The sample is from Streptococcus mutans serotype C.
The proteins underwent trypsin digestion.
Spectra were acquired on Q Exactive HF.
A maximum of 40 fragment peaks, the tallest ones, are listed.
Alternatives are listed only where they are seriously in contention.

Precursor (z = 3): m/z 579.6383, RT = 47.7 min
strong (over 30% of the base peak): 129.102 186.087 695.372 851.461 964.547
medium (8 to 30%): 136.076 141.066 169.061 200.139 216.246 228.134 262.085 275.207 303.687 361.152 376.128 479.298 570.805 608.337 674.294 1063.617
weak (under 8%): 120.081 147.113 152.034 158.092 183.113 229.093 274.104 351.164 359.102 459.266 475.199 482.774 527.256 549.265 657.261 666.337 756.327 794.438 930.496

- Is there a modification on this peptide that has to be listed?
  Yes. Modification list: oxidation on M6.

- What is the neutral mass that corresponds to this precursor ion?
  The value is 1735.893 Da, the product of (m/z − 1.00728) and 3.

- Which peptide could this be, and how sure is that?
  ANLNNM[Oxidation]VIGVSEGFKK (confidence 0.99)

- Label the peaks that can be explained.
  120.08 is F immonium, 129.10 is y1-H2O, 147.11 is y1, 158.09 is a2, 169.06 is b2-NH3, 186.09 is b2, 200.14 is internal-NL-CO, 228.13 is internal-NL, 229.09 is internal-NN, 262.09 is internal-NM[Oxidation], 274.10 is internal-SEG, 275.21 is y2, 361.15 is internal-NM[Oxidation]V, 376.13 is internal-NNM[Oxidation], 475.20 is internal-NNM[Oxidation]V, 479.30 is y4, 482.77 is y9^2, 527.26 is b5, 608.34 is y5, 657.26 is b6-NH3, 674.29 is b6, 695.37 is y6, 756.33 is b7-NH3, 794.44 is y7, 851.46 is y8, 964.55 is y9, 1063.62 is y10

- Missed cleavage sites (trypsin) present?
  1 left uncut: after K15.

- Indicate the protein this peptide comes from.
  Large ribosomal subunit protein uL6 (rplF, Q8DS28), residues 70 to 85.

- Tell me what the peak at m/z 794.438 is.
  m/z 794.438 corresponds to y7, i.e. the last 7 residues (VSEGFKK), charge 1+.

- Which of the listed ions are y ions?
  y1, y2, y4, y5, y6, y7, y8, y9 and y10.